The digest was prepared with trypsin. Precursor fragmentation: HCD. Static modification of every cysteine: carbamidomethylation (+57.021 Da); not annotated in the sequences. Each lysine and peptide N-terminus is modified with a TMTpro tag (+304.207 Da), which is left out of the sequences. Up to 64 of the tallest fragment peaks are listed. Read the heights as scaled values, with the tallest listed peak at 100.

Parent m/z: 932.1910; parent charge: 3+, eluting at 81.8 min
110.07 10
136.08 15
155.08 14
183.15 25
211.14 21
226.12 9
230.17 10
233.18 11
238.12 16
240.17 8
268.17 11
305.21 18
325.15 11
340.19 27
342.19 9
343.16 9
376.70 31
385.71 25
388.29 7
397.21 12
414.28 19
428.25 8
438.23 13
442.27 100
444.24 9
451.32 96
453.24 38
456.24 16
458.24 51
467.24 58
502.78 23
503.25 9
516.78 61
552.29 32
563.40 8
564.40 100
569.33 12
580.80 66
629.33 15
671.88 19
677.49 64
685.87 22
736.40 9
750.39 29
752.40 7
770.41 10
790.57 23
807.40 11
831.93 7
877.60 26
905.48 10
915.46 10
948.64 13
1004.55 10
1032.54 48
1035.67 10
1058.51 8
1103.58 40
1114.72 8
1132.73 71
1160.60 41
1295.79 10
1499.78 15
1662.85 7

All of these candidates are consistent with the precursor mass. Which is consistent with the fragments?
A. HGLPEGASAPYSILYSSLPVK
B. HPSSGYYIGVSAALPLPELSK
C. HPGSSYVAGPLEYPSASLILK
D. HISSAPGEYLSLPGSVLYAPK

Option: C; peptide: HPGSSYVAGPLEYPSASLILK. b and y ions matched: 2 for A, 5 for B, 26 for C and 2 for D.

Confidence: confident, 99%
Interpreted peaks: y1 451.32, y2 564.40, y3 677.49, y4 790.57, y5 877.60, y6 948.64, y7 1035.67, y8 1132.73, y9 1295.79, b1 442.27, b4²⁺ 342.19, b5 770.41, b5²⁺ 385.71, b6²⁺ 467.24, b7 1032.54, b7²⁺ 516.78, b8 1103.58, b8²⁺ 552.29, b9 1160.60, b9²⁺ 580.80, b10²⁺ 629.33, b11²⁺ 685.87, b12 1499.78, b12²⁺ 750.39, b13 1662.85, b13²⁺ 831.93, y8-H2O 1114.72, b5-H2O 752.40, b5-H2O²⁺ 376.70, b6-H2O 915.46, b6-H2O²⁺ 458.24, a1 414.28, a7 1004.55, internal PG 155.08, internal PL-CO 183.15, internal PL 211.14, internal AGP 226.12, internal GPL 268.17, internal PLE 340.19, internal PSAS 343.16, internal GPLE 397.21, internal PSASL 456.24, internal PLEY 503.25, internal PSASLI 569.33, H immonium 110.07, Y immonium 136.08, intact tag 305.21